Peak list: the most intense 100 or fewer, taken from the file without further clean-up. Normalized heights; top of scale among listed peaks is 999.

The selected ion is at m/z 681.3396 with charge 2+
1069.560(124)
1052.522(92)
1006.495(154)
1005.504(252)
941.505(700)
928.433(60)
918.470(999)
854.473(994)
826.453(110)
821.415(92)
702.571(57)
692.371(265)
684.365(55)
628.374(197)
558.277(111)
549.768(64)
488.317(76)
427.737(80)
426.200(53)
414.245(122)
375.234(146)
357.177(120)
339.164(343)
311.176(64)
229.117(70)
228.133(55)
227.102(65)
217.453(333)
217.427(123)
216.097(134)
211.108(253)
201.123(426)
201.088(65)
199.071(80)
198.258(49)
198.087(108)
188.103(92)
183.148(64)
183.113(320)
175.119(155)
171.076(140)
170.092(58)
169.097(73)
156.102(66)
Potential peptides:
#1 EVQSPEGM[Oxidation]ISLR [confident]
Molecular formula: C56H96N16O21S
Matched intensity: 72%
Bond coverage: 8 of 11
Protein: Nucleolar protein 6 (NOL6, Q9H6R4)
Location: 808-819
Protein's organism: Homo sapiens
Residues the ladder does not order: E1-V2, G7-M8, S10-L11
Ion assignments: 175.119 [y1], 188.103 [internal QS-CO], 198.087 [internal QS-H2O], 201.123 [a2], 211.108 [b2-H2O], 216.097 [internal QS], 227.102 [internal PE], 228.133 [internal VQ], 229.117 [b2], 339.164 [b3-H2O], 357.177 [b3], 375.234 [y3], 426.200 [b4-H2O], 488.317 [y4], 558.277 [y10-H2O^2+], 628.374 [y6-CH4SO], 692.371 [y6], 821.415 [y7], 854.473 [y8-CH4SO], 918.470 [y8], 941.505 [y9-CH4SO], 1005.504 [y9], 1069.560 [y10-CH4SO]

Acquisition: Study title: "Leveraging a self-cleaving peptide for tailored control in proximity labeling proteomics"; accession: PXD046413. Origin (species): Homo sapiens. The sample was digested using trypsin. Acquisition was done on Q Exactive HF. These are deconvoluted peaks, so an ion of higher charge, the precursor included, can appear at its 1+ m/z.